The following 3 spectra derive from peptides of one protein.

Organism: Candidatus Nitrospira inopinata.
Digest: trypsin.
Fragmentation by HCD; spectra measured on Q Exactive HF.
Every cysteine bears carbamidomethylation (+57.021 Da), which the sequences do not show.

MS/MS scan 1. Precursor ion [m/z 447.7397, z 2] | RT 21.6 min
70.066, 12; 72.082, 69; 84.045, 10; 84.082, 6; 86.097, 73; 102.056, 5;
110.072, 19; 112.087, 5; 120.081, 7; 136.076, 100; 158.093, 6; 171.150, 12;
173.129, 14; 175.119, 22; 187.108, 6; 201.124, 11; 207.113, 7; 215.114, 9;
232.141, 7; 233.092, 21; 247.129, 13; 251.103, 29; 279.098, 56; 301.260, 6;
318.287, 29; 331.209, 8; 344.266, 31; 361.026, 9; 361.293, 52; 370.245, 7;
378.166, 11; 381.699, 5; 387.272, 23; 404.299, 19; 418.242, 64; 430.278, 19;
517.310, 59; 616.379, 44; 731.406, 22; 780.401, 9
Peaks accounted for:
m/z 72.08: immonium V
m/z 112.09: immonium R-NH3
m/z 136.08: immonium Y
m/z 158.09: y1-NH3
m/z 175.12: y1
m/z 187.11: internal VS
m/z 215.11: y2-NH3
m/z 232.14: y2
m/z 251.10: a2
m/z 279.10: b2
m/z 331.21: y3
m/z 378.17: b3
m/z 418.24: y4
m/z 517.31: y5
m/z 616.38: y6
m/z 731.41: y7
Shortlist:
1. YDVVSVGR (0.99)

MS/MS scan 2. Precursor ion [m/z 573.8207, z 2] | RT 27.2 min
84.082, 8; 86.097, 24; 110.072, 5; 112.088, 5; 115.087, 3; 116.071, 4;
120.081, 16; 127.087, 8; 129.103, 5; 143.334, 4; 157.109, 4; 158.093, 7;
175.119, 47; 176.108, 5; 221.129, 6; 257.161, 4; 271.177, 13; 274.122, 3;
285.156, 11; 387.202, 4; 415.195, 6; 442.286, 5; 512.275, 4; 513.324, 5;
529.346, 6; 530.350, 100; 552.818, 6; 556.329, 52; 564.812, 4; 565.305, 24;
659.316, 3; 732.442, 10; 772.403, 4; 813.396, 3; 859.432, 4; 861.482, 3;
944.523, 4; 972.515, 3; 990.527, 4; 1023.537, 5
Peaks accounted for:
m/z 86.10: immonium L/I
m/z 112.09: immonium R-NH3
m/z 120.08: immonium F
m/z 157.11: y1-H2O
m/z 158.09: y1-NH3
m/z 175.12: y1
m/z 271.18: y2-NH3
m/z 387.20: a3
m/z 415.20: b3
m/z 564.81: parent-H2O++
m/z 565.31: parent-NH3++
m/z 659.32: b5
m/z 732.44: y6
m/z 772.40: b6
m/z 859.43: b7
m/z 861.48: y7
m/z 944.52: a8
m/z 972.52: b8
m/z 990.53: y8
Shortlist:
1. REEPFLSLR (0.99)

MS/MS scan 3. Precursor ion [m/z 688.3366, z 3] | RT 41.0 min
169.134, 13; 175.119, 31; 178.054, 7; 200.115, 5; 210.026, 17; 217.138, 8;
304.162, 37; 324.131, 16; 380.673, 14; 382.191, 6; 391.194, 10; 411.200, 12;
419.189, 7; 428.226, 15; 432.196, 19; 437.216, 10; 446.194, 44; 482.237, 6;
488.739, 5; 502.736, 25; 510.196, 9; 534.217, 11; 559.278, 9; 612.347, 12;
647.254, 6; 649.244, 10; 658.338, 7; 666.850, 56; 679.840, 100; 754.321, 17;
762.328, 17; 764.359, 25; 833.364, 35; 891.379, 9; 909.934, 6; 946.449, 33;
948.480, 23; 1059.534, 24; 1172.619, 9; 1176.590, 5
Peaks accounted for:
m/z 175.12: y1
m/z 217.14: a2
m/z 304.16: y2
m/z 382.19: b3
m/z 419.19: y3
m/z 446.19: b8++
m/z 502.74: b9++
m/z 534.22: y4
m/z 559.28: b10++
m/z 649.24: y5
m/z 754.32: b7
m/z 762.33: y6
m/z 833.36: y7
m/z 891.38: b8
m/z 909.93: y16++
m/z 946.45: y8
m/z 1059.53: y9
m/z 1172.62: y10
Shortlist:
1. LMHGDEAHLLLALDDDER (0.99)

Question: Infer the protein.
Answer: YokE-like PH domain-containing protein (NITINOP_1903, A0A0S4KWS4).

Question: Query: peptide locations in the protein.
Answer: YDVVSVGR (91-98), REEPFLSLR (116-124), LMHGDEAHLLLALDDDER (125-142).

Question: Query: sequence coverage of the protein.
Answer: Of the 160 residues in the protein, the peptides cover 35, or 22%.